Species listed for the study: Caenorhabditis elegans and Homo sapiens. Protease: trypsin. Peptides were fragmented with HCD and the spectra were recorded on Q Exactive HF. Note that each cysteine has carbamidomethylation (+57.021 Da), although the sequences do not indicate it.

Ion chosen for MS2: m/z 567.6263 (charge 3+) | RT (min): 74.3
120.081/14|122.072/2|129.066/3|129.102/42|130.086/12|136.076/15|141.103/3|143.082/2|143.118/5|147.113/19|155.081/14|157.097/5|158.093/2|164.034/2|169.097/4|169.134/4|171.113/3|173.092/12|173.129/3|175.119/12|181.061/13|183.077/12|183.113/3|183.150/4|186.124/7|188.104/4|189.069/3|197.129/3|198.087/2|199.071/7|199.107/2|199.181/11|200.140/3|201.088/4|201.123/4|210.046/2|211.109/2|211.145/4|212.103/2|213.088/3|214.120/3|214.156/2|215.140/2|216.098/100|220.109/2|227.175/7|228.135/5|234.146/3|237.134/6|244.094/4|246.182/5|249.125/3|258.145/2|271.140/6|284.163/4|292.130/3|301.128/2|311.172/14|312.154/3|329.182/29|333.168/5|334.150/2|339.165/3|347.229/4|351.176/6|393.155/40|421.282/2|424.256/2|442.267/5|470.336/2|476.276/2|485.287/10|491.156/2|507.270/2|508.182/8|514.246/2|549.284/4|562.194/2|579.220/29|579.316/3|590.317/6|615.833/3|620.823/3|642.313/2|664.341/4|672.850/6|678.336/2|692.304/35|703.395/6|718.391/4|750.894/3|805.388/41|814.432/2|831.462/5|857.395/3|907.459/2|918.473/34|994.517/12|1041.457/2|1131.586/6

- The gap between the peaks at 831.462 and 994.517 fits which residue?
  Difference 163.055, in line with tyrosine (Y) (residue mass 163.063).

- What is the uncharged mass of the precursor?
  Neutral mass = 3 × (m/z − 1.00728) = 1699.857 Da.

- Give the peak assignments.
  147.11: y1+ +K, 246.18: y2+ +V, 347.23: y3+ +T, 476.28: y4+ +E, 590.32: y5+ +N, 703.40: y6+ +I, 831.46: y7+ +Q, 994.52: y8+ +Y, 1131.59: y9+ +H, 615.83: y10++ +V, 672.85: y11++ +N, 750.89: y13++ +GV, 201.09: b2+ +EA, 129.10: y1-H2O+, 130.09: y1-NH3+, 814.43: y7-NH3+, 664.34: y11-NH3++, 183.08: b2-H2O+, 339.17: b4-H2O+, 173.09: a2+, 136.08: Y immonium

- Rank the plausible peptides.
  EAGVNVHYQINETVK
P(correct): 99%
Lower-ranked matches: nothing close

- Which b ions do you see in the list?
  b2.